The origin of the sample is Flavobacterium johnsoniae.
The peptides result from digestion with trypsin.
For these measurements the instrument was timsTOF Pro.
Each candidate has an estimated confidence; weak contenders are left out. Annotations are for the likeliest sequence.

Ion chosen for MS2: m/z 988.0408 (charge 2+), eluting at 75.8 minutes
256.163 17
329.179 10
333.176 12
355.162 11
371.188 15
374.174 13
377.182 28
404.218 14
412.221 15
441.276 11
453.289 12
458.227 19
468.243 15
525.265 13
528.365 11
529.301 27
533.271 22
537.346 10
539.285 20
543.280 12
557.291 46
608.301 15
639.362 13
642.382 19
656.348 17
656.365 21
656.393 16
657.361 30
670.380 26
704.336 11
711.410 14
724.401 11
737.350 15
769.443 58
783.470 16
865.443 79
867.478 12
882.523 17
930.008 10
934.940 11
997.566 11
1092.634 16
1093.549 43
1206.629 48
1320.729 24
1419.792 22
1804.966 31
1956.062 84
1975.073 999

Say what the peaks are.
333.18 (y3 +EGK) | 404.22 (y4 +A) | 608.30 (y6 +GF) | 737.35 (y7 +E) | 865.44 (y8 +K) | 1093.55 (y10 +DI) | 1206.63 (y11 +L) | 867.48 (y16 2+) | 1804.97 (y17 +A) | 329.18 (b4) | 458.23 (b5 +E) | 557.29 (b6 +V) | 656.37 (b7 +V) | 769.44 (b8 +L) | 882.52 (b9 +L) | 997.57 (b10 +D) | 533.27 (y5-H2O) | 539.29 (b6-H2O) | 1092.63 (b11-H2O) | 1975.07 (precursor)

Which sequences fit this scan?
{"GIASEVVLLDIKEGFAEGK": 0.99}

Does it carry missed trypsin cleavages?
Missed cleavages: 1; C-terminal to K12.